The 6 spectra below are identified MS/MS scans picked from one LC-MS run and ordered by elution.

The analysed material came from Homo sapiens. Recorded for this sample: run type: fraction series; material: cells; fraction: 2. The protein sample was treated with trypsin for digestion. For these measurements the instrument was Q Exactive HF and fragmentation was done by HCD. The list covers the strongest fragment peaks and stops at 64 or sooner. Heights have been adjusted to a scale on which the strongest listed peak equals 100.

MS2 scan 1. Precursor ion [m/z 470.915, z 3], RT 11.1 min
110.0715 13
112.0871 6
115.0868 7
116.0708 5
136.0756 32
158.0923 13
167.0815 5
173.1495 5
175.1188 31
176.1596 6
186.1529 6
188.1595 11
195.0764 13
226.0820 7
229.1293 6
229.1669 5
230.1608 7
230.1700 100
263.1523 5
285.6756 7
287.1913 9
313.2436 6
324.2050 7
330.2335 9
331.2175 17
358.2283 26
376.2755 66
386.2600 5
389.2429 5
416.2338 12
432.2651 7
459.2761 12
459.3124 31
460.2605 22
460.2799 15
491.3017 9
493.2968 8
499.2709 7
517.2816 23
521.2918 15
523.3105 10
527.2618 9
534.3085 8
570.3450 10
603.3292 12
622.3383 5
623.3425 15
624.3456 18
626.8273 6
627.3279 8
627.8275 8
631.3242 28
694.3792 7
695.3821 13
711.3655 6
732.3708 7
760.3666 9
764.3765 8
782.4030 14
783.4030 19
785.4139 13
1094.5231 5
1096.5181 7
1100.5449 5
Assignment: [TMT6plex]-TEGNEQM[Oxidation]K[TMT6plex], probability 99%
Modifications: a TMT 6/10/11-plex tag on the N-terminus, oxidation on M7 and a TMT 6/10/11-plex tag on K8; Molecular formula: C52[13C]8H101N13[15N]2O21S; Intensity explained: 40%
Interpreted peaks:
110.0715 13 unknown
112.0871 6 unknown
115.0868 7 unknown
116.0708 5 unknown
136.0756 32 unknown
158.0923 13 unknown
167.0815 5 unknown
173.1495 5 unknown
175.1188 31 unknown
176.1596 6 unknown
186.1529 6 unknown
188.1595 11 unknown
195.0764 13 unknown
226.0820 7 unknown
229.1293 6 unknown
229.1669 5 unknown
230.1608 7 unknown
230.1700 100 whole tag
263.1523 5 unknown
285.6756 7 unknown
287.1913 9 unknown
313.2436 6 unknown
324.2050 7 unknown
330.2335 9 unknown
331.2175 17 b1
358.2283 26 unknown
376.2755 66 y1
386.2600 5 unknown
389.2429 5 unknown
416.2338 12 unknown
432.2651 7 a2
459.2761 12 unknown
459.3124 31 y2-CH4SO
460.2605 22 b2
460.2799 15 unknown
491.3017 9 unknown
493.2968 8 unknown
499.2709 7 b3-H2O
517.2816 23 b3
521.2918 15 unknown
523.3105 10 y2
527.2618 9 unknown
534.3085 8 unknown
570.3450 10 unknown
603.3292 12 a4
622.3383 5 unknown
623.3425 15 unknown
624.3456 18 unknown
626.8273 6 unknown
627.3279 8 unknown
627.8275 8 unknown
631.3242 28 b4
694.3792 7 unknown
695.3821 13 unknown
711.3655 6 unknown
732.3708 7 a5
760.3666 9 b5
764.3765 8 unknown
782.4030 14 unknown
783.4030 19 unknown
785.4139 13 unknown
1094.5231 5 unknown
1096.5181 7 unknown
1100.5449 5 unknown

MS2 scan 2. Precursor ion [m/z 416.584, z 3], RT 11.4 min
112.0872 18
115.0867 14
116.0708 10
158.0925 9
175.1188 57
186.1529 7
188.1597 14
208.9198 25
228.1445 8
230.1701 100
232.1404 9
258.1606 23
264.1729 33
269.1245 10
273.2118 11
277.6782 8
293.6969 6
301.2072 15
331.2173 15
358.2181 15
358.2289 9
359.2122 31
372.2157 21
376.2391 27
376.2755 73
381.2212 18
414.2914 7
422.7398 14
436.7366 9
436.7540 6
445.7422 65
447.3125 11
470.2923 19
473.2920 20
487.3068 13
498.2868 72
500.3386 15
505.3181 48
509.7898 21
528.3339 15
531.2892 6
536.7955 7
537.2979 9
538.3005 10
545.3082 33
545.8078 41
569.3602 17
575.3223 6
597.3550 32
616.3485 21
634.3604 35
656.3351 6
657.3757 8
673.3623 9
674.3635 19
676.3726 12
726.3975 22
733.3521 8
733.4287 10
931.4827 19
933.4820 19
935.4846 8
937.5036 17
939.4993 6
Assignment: [TMT6plex]-AGLGSQEK[TMT6plex], probability 85%
Modifications: a TMT 6/10/11-plex tag on the N-terminus and a TMT 6/10/11-plex tag on K8; Molecular formula: C48[13C]8H96N12[15N]2O17; Intensity explained: 29%
Interpreted peaks:
112.0872 18 unknown
115.0867 14 unknown
116.0708 10 unknown
158.0925 9 unknown
175.1188 57 unknown
186.1529 7 unknown
188.1597 14 unknown
208.9198 25 unknown
228.1445 8 unknown
230.1701 100 whole tag
232.1404 9 unknown
258.1606 23 unknown
264.1729 33 unknown
269.1245 10 unknown
273.2118 11 a1
277.6782 8 unknown
293.6969 6 unknown
301.2072 15 b1
331.2173 15 unknown
358.2181 15 unknown
358.2289 9 b2
359.2122 31 unknown
372.2157 21 unknown
376.2391 27 unknown
376.2755 73 y1
381.2212 18 unknown
414.2914 7 unknown
422.7398 14 unknown
436.7366 9 unknown
436.7540 6 y6-H2O 2+
445.7422 65 unknown
447.3125 11 unknown
470.2923 19 unknown
473.2920 20 unknown
487.3068 13 y2-H2O
498.2868 72 unknown
500.3386 15 a4
505.3181 48 y2
509.7898 21 unknown
528.3339 15 b4
531.2892 6 unknown
536.7955 7 unknown
537.2979 9 unknown
538.3005 10 unknown
545.3082 33 unknown
545.8078 41 unknown
569.3602 17 unknown
575.3223 6 unknown
597.3550 32 b5-H2O
616.3485 21 y3-NH3
634.3604 35 unknown
656.3351 6 unknown
657.3757 8 unknown
673.3623 9 unknown
674.3635 19 unknown
676.3726 12 unknown
726.3975 22 b6-NH3
733.3521 8 unknown
733.4287 10 unknown
931.4827 19 unknown
933.4820 19 unknown
935.4846 8 unknown
937.5036 17 unknown
939.4993 6 unknown

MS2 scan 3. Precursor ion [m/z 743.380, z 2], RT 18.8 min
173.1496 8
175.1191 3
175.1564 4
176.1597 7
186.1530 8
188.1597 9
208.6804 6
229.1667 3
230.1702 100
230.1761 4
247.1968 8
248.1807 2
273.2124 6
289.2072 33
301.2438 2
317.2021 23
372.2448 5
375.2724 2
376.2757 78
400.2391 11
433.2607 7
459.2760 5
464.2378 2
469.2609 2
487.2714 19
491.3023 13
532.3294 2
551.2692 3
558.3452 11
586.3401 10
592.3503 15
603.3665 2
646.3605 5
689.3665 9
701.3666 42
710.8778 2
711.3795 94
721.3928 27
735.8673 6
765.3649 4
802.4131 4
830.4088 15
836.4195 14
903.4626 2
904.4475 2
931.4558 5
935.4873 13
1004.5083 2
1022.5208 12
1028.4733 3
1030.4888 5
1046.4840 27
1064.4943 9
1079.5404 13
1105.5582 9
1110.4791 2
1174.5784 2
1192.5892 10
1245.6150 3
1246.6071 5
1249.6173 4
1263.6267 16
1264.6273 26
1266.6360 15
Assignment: [TMT6plex]-SM[Oxidation]SVDETDK[TMT6plex], probability 99%
Modifications: a TMT 6/10/11-plex tag on the N-terminus, oxidation on M2 and a TMT 6/10/11-plex tag on K9; Molecular formula: C55[13C]8H106N12[15N]2O24S; Intensity explained: 70%
Interpreted peaks:
173.1496 8 unknown
175.1191 3 unknown
175.1564 4 unknown
176.1597 7 unknown
186.1530 8 unknown
188.1597 9 unknown
208.6804 6 unknown
229.1667 3 unknown
230.1702 100 whole tag
230.1761 4 unknown
247.1968 8 unknown
248.1807 2 unknown
273.2124 6 unknown
289.2072 33 a1
301.2438 2 unknown
317.2021 23 b1
372.2448 5 unknown
375.2724 2 unknown
376.2757 78 y1
400.2391 11 b2-CH4SO
433.2607 7 unknown
459.2760 5 unknown
464.2378 2 b2
469.2609 2 unknown
487.2714 19 b3-CH4SO
491.3023 13 y2
532.3294 2 unknown
551.2692 3 b3
558.3452 11 unknown
586.3401 10 b4-CH4SO
592.3503 15 y3
603.3665 2 unknown
646.3605 5 unknown
689.3665 9 unknown
701.3666 42 b5-CH4SO
710.8778 2 unknown
711.3795 94 prec-CH4SO 2+
721.3928 27 y4
735.8673 6 unknown
765.3649 4 b5
802.4131 4 unknown
830.4088 15 b6-CH4SO
836.4195 14 y5
903.4626 2 unknown
904.4475 2 unknown
931.4558 5 b7-CH4SO
935.4873 13 y6
1004.5083 2 y7-H2O
1022.5208 12 y7
1028.4733 3 unknown
1030.4888 5 unknown
1046.4840 27 b8-CH4SO
1064.4943 9 unknown
1079.5404 13 unknown
1105.5582 9 y8-CH4SO
1110.4791 2 b8
1174.5784 2 unknown
1192.5892 10 unknown
1245.6150 3 unknown
1246.6071 5 unknown
1249.6173 4 unknown
1263.6267 16 unknown
1264.6273 26 unknown
1266.6360 15 unknown

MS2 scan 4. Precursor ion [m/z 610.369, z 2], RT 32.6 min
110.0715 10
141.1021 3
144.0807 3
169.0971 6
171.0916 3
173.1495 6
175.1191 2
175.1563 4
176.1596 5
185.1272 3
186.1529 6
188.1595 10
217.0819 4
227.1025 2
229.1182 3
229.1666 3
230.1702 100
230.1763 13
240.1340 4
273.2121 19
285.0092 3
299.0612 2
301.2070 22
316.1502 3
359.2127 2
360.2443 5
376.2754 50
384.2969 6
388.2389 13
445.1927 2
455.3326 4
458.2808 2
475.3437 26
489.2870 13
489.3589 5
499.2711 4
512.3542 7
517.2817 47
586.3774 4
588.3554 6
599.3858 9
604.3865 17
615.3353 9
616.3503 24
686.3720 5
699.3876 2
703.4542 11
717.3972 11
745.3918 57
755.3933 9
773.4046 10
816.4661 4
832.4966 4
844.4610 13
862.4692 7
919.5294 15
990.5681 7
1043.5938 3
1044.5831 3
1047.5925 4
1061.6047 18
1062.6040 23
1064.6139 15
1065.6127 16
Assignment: [TMT6plex]-ASEVEVK[TMT6plex], probability 99%
Modifications: a TMT 6/10/11-plex tag on the N-terminus and a TMT 6/10/11-plex tag on K7; Molecular formula: C48[13C]8H96N10[15N]2O17; Intensity explained: 65%
Interpreted peaks:
110.0715 10 unknown
141.1021 3 unknown
144.0807 3 unknown
169.0971 6 unknown
171.0916 3 unknown
173.1495 6 unknown
175.1191 2 unknown
175.1563 4 unknown
176.1596 5 unknown
185.1272 3 unknown
186.1529 6 unknown
188.1595 10 unknown
217.0819 4 SE internal
227.1025 2 unknown
229.1182 3 EV internal
229.1666 3 unknown
230.1702 100 whole tag
230.1763 13 unknown
240.1340 4 unknown
273.2121 19 a1
285.0092 3 unknown
299.0612 2 unknown
301.2070 22 b1
316.1502 3 SEV internal
359.2127 2 unknown
360.2443 5 a2
376.2754 50 y1
384.2969 6 unknown
388.2389 13 b2
445.1927 2 SEVE internal
455.3326 4 unknown
458.2808 2 unknown
475.3437 26 y2
489.2870 13 a3
489.3589 5 unknown
499.2711 4 b3-H2O
512.3542 7 unknown
517.2817 47 b3
586.3774 4 y3-H2O
588.3554 6 a4
599.3858 9 unknown
604.3865 17 y3
615.3353 9 unknown
616.3503 24 b4
686.3720 5 unknown
699.3876 2 unknown
703.4542 11 y4
717.3972 11 a5
745.3918 57 b5
755.3933 9 unknown
773.4046 10 unknown
816.4661 4 a6
832.4966 4 y5
844.4610 13 b6
862.4692 7 unknown
919.5294 15 y6
990.5681 7 unknown
1043.5938 3 unknown
1044.5831 3 unknown
1047.5925 4 unknown
1061.6047 18 unknown
1062.6040 23 unknown
1064.6139 15 unknown
1065.6127 16 unknown

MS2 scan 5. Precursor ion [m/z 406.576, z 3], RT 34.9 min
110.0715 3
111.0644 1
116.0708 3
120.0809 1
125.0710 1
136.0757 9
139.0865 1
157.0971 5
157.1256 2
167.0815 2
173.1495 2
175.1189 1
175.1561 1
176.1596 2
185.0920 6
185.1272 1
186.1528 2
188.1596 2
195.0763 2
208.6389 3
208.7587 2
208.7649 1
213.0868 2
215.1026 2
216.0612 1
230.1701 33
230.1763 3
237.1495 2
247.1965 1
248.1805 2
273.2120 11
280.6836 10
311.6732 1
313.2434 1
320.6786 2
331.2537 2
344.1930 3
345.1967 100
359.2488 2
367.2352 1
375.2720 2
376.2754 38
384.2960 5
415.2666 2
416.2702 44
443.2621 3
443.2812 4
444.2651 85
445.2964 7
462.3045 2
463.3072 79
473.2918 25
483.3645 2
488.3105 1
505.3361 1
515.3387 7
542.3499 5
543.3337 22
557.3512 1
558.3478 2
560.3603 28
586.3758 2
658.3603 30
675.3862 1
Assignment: [TMT6plex]-DVVDPSK[TMT6plex], probability 99%
Modifications: a TMT 6/10/11-plex tag on the N-terminus and a TMT 6/10/11-plex tag on K7; Molecular formula: C48[13C]8H94N10[15N]2O17; Intensity explained: 80%
Interpreted peaks:
110.0715 3 unknown
111.0644 1 unknown
116.0708 3 unknown
120.0809 1 unknown
125.0710 1 unknown
136.0757 9 unknown
139.0865 1 unknown
157.0971 5 PS-CO internal
157.1256 2 unknown
167.0815 2 PS-H2O internal
173.1495 2 unknown
175.1189 1 unknown
175.1561 1 unknown
176.1596 2 unknown
185.0920 6 PS internal
185.1272 1 unknown
186.1528 2 unknown
188.1596 2 unknown
195.0763 2 unknown
208.6389 3 unknown
208.7587 2 unknown
208.7649 1 unknown
213.0868 2 DP internal
215.1026 2 VD internal
216.0612 1 unknown
230.1701 33 whole tag
230.1763 3 unknown
237.1495 2 unknown
247.1965 1 unknown
248.1805 2 unknown
273.2120 11 unknown
280.6836 10 y3 2+
311.6732 1 unknown
313.2434 1 unknown
320.6786 2 unknown
331.2537 2 unknown
344.1930 3 unknown
345.1967 100 b1
359.2488 2 y1-NH3
367.2352 1 unknown
375.2720 2 unknown
376.2754 38 y1
384.2960 5 unknown
415.2666 2 unknown
416.2702 44 a2
443.2621 3 unknown
443.2812 4 unknown
444.2651 85 b2
445.2964 7 y2-H2O
462.3045 2 unknown
463.3072 79 y2
473.2918 25 unknown
483.3645 2 unknown
488.3105 1 unknown
505.3361 1 unknown
515.3387 7 a3
542.3499 5 y3-H2O
543.3337 22 b3
557.3512 1 unknown
558.3478 2 unknown
560.3603 28 y3
586.3758 2 unknown
658.3603 30 b4
675.3862 1 y4

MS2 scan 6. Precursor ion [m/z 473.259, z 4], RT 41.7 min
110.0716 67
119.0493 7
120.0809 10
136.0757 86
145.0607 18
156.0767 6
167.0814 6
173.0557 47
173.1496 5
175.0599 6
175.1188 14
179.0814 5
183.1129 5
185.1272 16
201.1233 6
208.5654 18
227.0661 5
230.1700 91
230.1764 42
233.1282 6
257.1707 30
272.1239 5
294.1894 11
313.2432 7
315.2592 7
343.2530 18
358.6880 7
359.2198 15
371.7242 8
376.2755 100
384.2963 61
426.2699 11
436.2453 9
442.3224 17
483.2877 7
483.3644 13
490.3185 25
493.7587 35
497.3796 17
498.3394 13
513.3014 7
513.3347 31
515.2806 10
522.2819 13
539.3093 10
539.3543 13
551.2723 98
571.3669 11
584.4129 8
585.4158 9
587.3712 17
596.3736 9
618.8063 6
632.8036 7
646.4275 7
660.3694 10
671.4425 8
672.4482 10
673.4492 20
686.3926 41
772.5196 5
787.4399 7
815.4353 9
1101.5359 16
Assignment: [TMT6plex]-RNLEEDDYLHK[TMT6plex], probability 99%
Modifications: a TMT 6/10/11-plex tag on the N-terminus and a TMT 6/10/11-plex tag on K11; Molecular formula: C77[13C]8H134N20[15N]2O26; Intensity explained: 47%
Interpreted peaks:
110.0716 67 Imm-H
119.0493 7 unknown
120.0809 10 unknown
136.0757 86 Imm-Y
145.0607 18 unknown
156.0767 6 unknown
167.0814 6 unknown
173.0557 47 unknown
173.1496 5 unknown
175.0599 6 unknown
175.1188 14 unknown
179.0814 5 unknown
183.1129 5 unknown
185.1272 16 unknown
201.1233 6 unknown
208.5654 18 unknown
227.0661 5 unknown
230.1700 91 whole tag
230.1764 42 unknown
233.1282 6 unknown
257.1707 30 y2 2+
272.1239 5 unknown
294.1894 11 unknown
313.2432 7 unknown
315.2592 7 unknown
343.2530 18 unknown
358.6880 7 unknown
359.2198 15 unknown
371.7242 8 b4 2+
376.2755 100 y1
384.2963 61 unknown
426.2699 11 unknown
436.2453 9 b5 2+
442.3224 17 unknown
483.2877 7 b2-NH3
483.3644 13 unknown
490.3185 25 unknown
493.7587 35 b6 2+
497.3796 17 unknown
498.3394 13 unknown
513.3014 7 unknown
513.3347 31 y2
515.2806 10 unknown
522.2819 13 unknown
539.3093 10 unknown
539.3543 13 unknown
551.2723 98 b7 2+
571.3669 11 unknown
584.4129 8 unknown
585.4158 9 unknown
587.3712 17 unknown
596.3736 9 b3-NH3
618.8063 6 unknown
632.8036 7 b8 2+
646.4275 7 unknown
660.3694 10 unknown
671.4425 8 unknown
672.4482 10 unknown
673.4492 20 unknown
686.3926 41 unknown
772.5196 5 unknown
787.4399 7 unknown
815.4353 9 unknown
1101.5359 16 b7